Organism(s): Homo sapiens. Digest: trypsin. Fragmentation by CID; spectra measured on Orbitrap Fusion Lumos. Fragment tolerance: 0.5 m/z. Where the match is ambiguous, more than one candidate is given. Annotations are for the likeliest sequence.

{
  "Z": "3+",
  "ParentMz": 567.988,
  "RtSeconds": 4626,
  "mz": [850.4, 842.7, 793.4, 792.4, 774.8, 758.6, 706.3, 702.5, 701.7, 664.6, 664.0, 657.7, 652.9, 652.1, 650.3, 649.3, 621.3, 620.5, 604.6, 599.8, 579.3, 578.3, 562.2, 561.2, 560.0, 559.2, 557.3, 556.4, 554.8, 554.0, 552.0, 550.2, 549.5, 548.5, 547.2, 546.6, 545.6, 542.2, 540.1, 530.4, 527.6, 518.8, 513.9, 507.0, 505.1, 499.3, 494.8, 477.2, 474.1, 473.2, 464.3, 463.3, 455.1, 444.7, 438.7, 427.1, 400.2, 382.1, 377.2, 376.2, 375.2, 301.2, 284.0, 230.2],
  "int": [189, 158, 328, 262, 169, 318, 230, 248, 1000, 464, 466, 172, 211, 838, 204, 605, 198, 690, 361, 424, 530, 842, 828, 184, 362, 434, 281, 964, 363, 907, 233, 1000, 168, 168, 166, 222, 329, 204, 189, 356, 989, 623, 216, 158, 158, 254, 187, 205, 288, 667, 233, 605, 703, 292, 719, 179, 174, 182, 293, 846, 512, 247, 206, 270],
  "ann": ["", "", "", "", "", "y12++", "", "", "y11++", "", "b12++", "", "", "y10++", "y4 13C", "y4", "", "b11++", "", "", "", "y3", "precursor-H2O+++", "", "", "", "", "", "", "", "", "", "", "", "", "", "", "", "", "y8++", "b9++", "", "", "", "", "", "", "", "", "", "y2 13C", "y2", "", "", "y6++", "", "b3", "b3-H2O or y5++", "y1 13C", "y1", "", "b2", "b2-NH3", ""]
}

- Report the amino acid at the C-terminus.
  Lysine, written K.

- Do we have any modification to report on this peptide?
  Yes (a TMT 6/10/11-plex tag on K13).

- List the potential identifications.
  WNVSRPSLLADSK(tmt)
Confidence in the match: almost certain
Could also be: none found

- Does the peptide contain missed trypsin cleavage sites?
  No, none.

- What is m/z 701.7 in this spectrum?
  The peak at m/z 701.7 is the ion y11++, which here means the last 11 residues (VSRPSLLADSK), charge 2+.

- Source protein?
  Pre-mRNA-processing-splicing factor 8 (PRPF8, Q6P2Q9), residues 1637 to 1649.